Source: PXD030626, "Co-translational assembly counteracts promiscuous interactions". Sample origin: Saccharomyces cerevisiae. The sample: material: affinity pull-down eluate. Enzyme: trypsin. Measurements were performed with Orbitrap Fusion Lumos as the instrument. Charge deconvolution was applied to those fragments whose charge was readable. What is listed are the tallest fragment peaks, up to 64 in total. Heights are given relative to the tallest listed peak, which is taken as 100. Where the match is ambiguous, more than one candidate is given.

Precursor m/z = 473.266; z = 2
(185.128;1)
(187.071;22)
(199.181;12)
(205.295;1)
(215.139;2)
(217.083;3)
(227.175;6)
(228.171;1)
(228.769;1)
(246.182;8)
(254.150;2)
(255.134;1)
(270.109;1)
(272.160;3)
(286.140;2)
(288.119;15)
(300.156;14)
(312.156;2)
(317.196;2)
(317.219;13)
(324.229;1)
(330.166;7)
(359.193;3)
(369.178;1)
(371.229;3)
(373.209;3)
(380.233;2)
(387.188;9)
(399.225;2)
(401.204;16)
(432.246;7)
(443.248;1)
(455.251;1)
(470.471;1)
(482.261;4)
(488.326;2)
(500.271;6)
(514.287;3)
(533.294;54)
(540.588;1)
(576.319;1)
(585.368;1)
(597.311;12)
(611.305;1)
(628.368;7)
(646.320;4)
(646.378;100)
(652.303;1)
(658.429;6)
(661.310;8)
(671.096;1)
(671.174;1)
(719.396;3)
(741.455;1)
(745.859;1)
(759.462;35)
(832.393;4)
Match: DAILTDAVK (very strong)
Bonds covered: 6 of 8
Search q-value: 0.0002
Observed mass: 944.517 Da
Residues whose order the peaks leave open: D1-A2, V8-K9
Ion assignments: 246.18 = y2 +VK | 317.22 = y3 +A | 432.25 = y4 +D | 533.29 = y5 +T | 646.38 = y6 +L | 759.46 = y7 +I | 380.23 = y7^2 | 187.07 = b2 +DA | 300.16 = b3 +I | 514.29 = b5 +LT | 228.17 = y2-H2O | 628.37 = y6-H2O | 741.46 = y7-H2O | 371.23 = y7-H2O^2 | 611.31 = b6-H2O | 272.16 = a3 | 185.13 = int. AI | 199.18 = int. IL-CO | 215.14 = int. LT | 217.08 = int. TD | 227.18 = int. IL | 270.11 = int. TDA-H2O | 286.14 = int. DAV | 288.12 = int. TDA | 312.16 = int. LTD-H2O | 330.17 = int. LTD | 387.19 = int. TDAV | 401.20 = int. LTDA | 443.25 = int. ILTD